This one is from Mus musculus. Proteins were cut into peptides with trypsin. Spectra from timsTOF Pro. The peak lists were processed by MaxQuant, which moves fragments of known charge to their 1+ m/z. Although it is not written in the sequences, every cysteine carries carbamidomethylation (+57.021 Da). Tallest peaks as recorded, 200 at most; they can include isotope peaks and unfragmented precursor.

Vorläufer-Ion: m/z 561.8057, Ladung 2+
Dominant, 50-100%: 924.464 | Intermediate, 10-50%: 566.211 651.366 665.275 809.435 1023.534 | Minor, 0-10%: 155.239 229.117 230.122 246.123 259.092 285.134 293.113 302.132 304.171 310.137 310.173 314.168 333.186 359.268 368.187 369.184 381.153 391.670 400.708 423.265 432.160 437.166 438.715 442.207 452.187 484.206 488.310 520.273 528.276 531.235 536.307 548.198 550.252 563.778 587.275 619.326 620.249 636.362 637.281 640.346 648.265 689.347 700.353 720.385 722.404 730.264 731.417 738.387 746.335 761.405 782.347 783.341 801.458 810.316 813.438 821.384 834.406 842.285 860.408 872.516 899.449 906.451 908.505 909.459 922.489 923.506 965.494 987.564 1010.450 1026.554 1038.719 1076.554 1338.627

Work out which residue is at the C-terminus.
Residue: lysine (K).

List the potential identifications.
VVDSAYEVIK [0.99]

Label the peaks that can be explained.
m/z 229.117: int. EV
m/z 293.113: int. YE
m/z 302.132: int. VDS
m/z 314.168: b3
m/z 359.268: y3
m/z 437.166: int. DSAY
m/z 488.310: y4
m/z 651.366: y5
m/z 722.404: y6
m/z 746.335: b7-H2O
m/z 809.435: y7
m/z 906.451: y8-H2O
m/z 924.464: y8
m/z 1023.534: y9

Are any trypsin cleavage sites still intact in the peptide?
Missed cleavages: none.

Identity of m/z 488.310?
m/z: 488.310 | Ion: y4 | Description: the last 4 residues (EVIK), charge 1+